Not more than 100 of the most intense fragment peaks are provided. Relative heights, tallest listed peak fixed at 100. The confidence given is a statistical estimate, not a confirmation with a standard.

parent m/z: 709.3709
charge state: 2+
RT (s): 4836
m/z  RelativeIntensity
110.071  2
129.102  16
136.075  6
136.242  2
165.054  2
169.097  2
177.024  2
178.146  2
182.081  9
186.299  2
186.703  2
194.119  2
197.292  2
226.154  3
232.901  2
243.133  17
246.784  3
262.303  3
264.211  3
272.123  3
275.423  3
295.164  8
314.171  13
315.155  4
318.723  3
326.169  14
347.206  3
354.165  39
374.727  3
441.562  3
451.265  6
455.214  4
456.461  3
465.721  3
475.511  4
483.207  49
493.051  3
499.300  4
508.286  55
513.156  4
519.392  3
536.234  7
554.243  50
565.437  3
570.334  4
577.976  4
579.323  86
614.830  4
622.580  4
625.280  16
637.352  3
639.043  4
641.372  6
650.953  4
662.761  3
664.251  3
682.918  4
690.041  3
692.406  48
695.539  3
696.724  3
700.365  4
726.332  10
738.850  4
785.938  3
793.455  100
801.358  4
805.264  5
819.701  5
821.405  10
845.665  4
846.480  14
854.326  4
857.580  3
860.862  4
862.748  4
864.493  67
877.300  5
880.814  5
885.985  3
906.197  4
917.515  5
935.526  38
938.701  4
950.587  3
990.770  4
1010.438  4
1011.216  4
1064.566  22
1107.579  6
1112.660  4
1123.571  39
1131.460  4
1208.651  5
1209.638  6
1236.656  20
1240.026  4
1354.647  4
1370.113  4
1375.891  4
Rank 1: (-17.03)-QEIEAATLAGRLY
Conf.: secure, 99%
Modifications: cyclisation to pyroglutamate on the N-terminus
Calculated monoisotopic mass: 1416.7249 Da
Precursor error: +1.7 ppm
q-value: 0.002
From protein: Smoothelin (SMTN, P53814)
Protein positions: 121-133
Precursor neutral mass: 1416.727 Da
Labelled peaks: 136.08 = Y immonium, 182.08 = y1, 243.13 = internal EI, 272.12 = internal EAA, 295.16 = y2, 314.17 = internal IEA, 326.17 = a3, 354.17 = b3, 451.27 = y3, 455.21 = a4, 483.21 = b4, 508.29 = y4, 536.23 = b5-H2O, 554.24 = b5, 579.32 = y5, 625.28 = b6, 692.41 = y6, 700.37 = prec-H2O 2+, 726.33 = b7, 793.46 = y7, 821.41 = b8-H2O, 846.48 = y8-H2O, 864.49 = y8, 917.52 = y9-H2O, 935.53 = y9, 1064.57 = y10, 1123.57 = b11, 1236.66 = b12

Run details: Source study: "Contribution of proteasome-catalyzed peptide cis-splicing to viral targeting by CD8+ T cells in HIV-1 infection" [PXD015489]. organism=Homo sapiens. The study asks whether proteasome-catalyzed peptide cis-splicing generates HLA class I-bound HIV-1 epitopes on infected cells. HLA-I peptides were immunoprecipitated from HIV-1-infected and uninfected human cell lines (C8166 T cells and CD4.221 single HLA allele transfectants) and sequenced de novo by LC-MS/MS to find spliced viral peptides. Conditions of this sample: strain: C8166; material: T cell line cells; treatment: HIV-1 IIIB infection; extract: HLA class I-bound peptides (W6/32 immunoprecipitation). Data were acquired on peptides that had not been treated with a protease. The measurements were made on Orbitrap Fusion Lumos.